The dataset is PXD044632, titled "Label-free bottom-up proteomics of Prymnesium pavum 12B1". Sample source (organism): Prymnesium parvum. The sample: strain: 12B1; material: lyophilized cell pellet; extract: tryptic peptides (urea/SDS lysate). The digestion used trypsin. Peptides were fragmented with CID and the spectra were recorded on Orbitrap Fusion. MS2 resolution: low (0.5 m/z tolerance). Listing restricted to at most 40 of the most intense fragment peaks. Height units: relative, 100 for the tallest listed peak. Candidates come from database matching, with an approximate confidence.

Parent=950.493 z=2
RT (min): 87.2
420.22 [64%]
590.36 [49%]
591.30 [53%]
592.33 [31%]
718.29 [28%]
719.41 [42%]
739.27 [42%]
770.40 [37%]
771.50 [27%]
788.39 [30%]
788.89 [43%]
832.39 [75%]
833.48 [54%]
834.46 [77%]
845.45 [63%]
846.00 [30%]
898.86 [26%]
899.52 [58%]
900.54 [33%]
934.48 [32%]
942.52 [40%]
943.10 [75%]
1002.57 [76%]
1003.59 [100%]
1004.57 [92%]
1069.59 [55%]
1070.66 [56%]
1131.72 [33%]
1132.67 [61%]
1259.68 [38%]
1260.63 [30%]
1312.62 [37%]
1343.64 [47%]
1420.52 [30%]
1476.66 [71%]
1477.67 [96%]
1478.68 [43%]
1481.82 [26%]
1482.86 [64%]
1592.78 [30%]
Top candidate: IVIVGC[+57.0215]GAQGLNQGLNMR (confidence 90%)
Modifications: carbamidomethylation on C6
Calculated monoisotopic mass: 1898.9819 Da
Cleavages seen: 6 of 17
From protein: Acetohydroxy-acid reductoisomerase (AB1Y20_017061, A0AB34I7U5)
Residues: 42-59
Taxon: Prymnesium parvum
Observed mass: 1898.971 Da
Order taken from the database: I1-A8, G10-L11, G14-L15, N16-R18
Assignments:
1002.57	y9
832.39	y7
420.22	y3
590.36	y5
770.40	b8
718.29	y6